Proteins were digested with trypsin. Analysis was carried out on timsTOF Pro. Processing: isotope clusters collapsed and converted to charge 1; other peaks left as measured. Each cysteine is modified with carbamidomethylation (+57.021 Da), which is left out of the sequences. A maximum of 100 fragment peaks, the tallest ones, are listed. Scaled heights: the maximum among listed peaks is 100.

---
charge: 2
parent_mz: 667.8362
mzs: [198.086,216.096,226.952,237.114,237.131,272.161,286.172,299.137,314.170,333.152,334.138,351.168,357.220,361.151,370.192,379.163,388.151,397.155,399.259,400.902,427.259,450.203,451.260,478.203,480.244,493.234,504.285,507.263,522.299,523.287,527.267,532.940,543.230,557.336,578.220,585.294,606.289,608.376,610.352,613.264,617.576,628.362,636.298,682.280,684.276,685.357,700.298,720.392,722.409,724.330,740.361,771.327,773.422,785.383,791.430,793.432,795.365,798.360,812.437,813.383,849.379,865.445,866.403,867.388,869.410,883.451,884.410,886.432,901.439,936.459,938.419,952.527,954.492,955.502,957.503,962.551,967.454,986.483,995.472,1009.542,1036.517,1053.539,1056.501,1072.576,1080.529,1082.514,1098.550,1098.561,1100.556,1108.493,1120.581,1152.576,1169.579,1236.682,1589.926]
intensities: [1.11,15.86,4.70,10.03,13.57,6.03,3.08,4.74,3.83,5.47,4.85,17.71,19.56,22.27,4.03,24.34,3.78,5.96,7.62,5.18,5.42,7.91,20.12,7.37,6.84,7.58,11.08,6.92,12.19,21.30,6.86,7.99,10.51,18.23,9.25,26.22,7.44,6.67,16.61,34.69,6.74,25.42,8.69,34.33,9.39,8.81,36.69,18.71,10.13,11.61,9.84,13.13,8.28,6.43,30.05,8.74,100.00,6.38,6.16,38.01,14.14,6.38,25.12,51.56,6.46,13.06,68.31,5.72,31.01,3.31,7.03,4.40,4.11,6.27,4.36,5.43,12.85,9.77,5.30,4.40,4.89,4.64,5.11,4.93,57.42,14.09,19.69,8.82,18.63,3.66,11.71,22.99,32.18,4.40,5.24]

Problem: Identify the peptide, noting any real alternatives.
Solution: NTYYASIAK[+86.0368]AF
Reliability: fairly high
Could also be: n/a

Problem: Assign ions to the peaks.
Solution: b2-H2O 198.086; b2 216.096; internal ASI 272.161; a3 351.168; b3-H2O 361.151; b3 379.163; internal IAK[+86.0368] 399.259; y3 451.260; y4-H2O 504.285; y4 522.299; b10++ 585.294; b5 613.264; b6-H2O 682.280; b6 700.298; y6 722.409; a7 785.383; y7 793.432; b7-H2O 795.365; b7 813.383; b8-H2O 866.403; b8-NH3 867.388; b8 884.410; b9-H2O 1080.529; b9 1098.550; b10-NH3 1152.576; b10 1169.579

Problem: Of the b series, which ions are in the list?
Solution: b2, b3, b5, b6, b7, b8, b9 and b10.

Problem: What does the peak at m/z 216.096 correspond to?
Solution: Peak at m/z 216.096, assigned b2: the first 2 residues (NT), charge 1+.